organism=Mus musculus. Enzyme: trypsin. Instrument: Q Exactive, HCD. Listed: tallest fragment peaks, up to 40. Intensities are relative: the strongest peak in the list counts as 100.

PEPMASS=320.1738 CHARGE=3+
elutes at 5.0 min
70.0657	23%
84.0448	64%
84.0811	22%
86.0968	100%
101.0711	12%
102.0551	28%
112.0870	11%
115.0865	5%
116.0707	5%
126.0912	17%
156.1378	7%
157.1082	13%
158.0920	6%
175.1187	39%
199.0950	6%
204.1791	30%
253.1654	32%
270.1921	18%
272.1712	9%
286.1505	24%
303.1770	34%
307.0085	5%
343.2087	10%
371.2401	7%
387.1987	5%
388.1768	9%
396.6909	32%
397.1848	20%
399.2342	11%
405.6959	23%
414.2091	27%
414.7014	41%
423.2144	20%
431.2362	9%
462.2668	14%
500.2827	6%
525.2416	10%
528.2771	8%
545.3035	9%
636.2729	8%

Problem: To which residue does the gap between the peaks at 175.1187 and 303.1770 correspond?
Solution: Observed difference: 128.0583. Matching residue: glutamine (Q). Residue mass: 128.0586.

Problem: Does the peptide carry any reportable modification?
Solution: No reportable modification.

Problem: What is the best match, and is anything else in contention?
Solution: LREEQQR (almost certain)

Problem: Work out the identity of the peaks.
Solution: 84.0448 is imm. E-H2O; 86.0968 is imm. L/I; 101.0711 is imm. Q; 102.0551 is imm. E; 112.0870 is imm. R-NH3; 157.1082 is y1-H2O; 158.0920 is y1-NH3; 175.1187 is y1; 253.1654 is b2-NH3; 270.1921 is b2; 286.1505 is y2-NH3; 303.1770 is y2; 371.2401 is a3; 399.2342 is b3; 414.2091 is y3-NH3; 414.7014 is y6-NH3²⁺; 423.2144 is y6²⁺; 431.2362 is y3; 500.2827 is a4; 528.2771 is b4